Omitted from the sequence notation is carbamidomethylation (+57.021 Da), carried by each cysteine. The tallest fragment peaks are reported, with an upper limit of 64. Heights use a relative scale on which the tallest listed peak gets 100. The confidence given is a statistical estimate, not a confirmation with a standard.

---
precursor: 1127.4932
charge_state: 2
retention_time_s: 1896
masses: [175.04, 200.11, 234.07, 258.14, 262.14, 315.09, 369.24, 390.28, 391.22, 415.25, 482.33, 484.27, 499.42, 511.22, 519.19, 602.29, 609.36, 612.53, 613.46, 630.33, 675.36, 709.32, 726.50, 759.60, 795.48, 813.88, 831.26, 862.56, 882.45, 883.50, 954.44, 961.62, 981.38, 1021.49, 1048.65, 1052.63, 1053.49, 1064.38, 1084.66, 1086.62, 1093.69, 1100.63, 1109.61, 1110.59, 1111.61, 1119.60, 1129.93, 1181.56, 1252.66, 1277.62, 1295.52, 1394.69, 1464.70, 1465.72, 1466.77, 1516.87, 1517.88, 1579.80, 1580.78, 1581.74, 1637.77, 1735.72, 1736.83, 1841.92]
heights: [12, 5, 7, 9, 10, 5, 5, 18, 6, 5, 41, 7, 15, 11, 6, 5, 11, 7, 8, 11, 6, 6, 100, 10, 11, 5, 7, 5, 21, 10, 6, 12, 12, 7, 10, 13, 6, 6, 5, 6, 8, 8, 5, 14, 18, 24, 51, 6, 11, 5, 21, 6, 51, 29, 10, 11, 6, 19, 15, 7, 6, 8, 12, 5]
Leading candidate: NFQEGVDPDAEAVSGETMTEK
Match probability: 0.99
Modified residues: none; Molecular formula: C93H144N24O39S; Calculated monoisotopic mass: 2252.9743 Da; Cleavages seen: 13 of 20; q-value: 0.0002; Observed mass: 2252.972 Da; Order taken from the database: N1-F2, G5-V6, P8-D9, T17-K21
Annotated peaks: {"a2": 234.07, "y2-H2O": 258.14, "b2": 262.14, "b3": 390.28, "b3 13C": 391.22, "b4": 519.19, "y5": 609.36, "b6": 675.36, "y7": 795.48, "y8": 882.45, "y8 13C": 883.50, "y9": 981.38, "y10": 1052.63, "y10 13C": 1053.49, "y11": 1181.56, "y12": 1252.66, "y14": 1464.70, "y14 13C": 1465.72, "b15": 1516.87, "b15 13C": 1517.88, "y15": 1579.80, "y15 13C": 1580.78, "y17": 1735.72}

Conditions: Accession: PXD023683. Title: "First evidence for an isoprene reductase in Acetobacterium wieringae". Conditions of this sample: organism: enrichment culture (Acetobacterium wieringae and Comamonas sp.); material: cells; medium: H2/bicarbonate minimal medium; treatment: isoprene; time: 10 days. Peptides were generated by digestion with trypsin. Mass spectrometer Orbitrap Fusion Lumos, fragmentation HCD. Low-resolution MS/MS; allow 0.5 m/z on fragment masses.